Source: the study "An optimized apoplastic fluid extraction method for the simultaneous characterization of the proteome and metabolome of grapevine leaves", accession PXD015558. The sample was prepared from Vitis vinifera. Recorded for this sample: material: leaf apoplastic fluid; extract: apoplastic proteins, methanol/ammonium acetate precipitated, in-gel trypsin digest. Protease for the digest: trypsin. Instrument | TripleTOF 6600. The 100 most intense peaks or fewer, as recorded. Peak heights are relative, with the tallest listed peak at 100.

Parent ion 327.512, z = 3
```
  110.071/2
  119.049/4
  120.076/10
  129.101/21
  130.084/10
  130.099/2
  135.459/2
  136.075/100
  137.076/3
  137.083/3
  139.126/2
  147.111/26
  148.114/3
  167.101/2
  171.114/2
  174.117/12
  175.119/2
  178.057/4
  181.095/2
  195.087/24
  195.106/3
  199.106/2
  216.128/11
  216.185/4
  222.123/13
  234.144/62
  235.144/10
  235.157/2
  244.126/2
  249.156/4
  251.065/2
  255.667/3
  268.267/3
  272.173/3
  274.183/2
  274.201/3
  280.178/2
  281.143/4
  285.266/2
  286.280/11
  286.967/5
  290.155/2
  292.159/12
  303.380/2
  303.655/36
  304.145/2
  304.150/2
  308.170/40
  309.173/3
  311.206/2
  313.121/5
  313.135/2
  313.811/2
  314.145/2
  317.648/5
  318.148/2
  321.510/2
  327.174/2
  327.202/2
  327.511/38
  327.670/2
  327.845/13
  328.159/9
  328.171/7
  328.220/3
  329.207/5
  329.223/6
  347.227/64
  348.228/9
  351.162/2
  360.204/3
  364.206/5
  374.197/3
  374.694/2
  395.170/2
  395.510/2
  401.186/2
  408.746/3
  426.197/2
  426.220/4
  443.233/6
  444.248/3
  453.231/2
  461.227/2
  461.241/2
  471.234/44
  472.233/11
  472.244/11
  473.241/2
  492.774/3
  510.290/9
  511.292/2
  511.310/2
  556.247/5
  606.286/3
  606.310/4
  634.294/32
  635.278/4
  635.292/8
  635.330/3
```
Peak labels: 147.111 y1 | 234.144 y2 | 347.227 y3 | 174.117 y3(2+) | 510.290 y4 | 195.087 b2 | 308.170 b3 | 471.234 b4 | 634.294 b5 | 317.648 b5(2+) | 374.197 b6(2+) | 129.101 y1-H2O | 130.084 y1-NH3 | 280.178 a3 | 443.233 a4 | 321.510 precursor-H2O(3+) | 327.511 precursor(3+) | 110.071 immonium H | 136.075 immonium Y | 137.076 immonium Y 13C | 148.114 y1 13C | 235.144 y2 13C | 309.173 b3 13C | 318.148 b5(2+) 13C | 327.845 precursor(3+) 13C | 348.228 y3 13C | 374.694 b6(2+) 13C | 472.233 b4 13C | 472.244 b4 13C | 473.241 b4 13C2 | 511.292 y4 13C | 635.292 b5 13C
Assignment: GHLYYLSK
ID confidence: secure
Alternatives: n/a
Share of listed intensity explained: 68% | Cleavages seen: 6 of 7 | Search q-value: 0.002 | Neutral mass: 979.514 Da